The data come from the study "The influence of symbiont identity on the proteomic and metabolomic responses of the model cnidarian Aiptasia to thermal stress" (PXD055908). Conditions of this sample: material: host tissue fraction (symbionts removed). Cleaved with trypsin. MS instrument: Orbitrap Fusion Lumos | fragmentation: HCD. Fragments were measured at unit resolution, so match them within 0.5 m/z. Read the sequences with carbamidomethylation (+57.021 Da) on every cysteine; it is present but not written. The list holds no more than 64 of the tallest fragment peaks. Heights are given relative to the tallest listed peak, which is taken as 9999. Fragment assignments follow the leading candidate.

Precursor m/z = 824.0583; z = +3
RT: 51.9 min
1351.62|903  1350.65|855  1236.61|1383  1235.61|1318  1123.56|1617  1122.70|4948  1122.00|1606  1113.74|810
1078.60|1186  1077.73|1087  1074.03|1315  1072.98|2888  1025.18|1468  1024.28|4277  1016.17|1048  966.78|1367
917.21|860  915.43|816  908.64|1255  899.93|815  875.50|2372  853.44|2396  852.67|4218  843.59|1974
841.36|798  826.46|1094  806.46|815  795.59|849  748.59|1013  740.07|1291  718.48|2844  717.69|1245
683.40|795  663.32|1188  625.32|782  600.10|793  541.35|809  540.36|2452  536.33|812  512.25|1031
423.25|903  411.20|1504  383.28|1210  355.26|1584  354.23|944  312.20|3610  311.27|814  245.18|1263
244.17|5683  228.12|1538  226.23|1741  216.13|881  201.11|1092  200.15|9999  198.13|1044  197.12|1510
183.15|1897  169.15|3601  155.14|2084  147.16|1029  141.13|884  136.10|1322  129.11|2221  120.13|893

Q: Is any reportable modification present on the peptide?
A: None.

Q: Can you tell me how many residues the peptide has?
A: A total of 21 residues.

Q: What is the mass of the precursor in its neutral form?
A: 2469.153 Da, the result of (m/z minus 1.00728) times 3.

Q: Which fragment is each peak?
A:
y1+ +K: 147.16
y2+ +P: 244.17
y4+ +YE: 536.33
y5+ +F: 683.40
y11+: 1350.65
y12++ +K: 740.07
y14++ +PQ: 852.67
y15++ +E: 917.21
y16++ +V: 966.78
y17++ +D: 1024.28
y19++ +PV: 1122.00
y19+++: 748.59
b2+ +NI: 228.12
y1-H2O+: 129.11
y2-H2O+: 226.23
y3-H2O+: 355.26
a2+: 200.15
y6+ or y14-H2O++: 843.59
b11+ or y10+: 1235.61
immonium F: 120.13
immonium Y: 136.10
y11+ M+1: 1351.62

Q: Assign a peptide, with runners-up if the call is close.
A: NIPVDVEPQKDGTYACFYEPK (very high)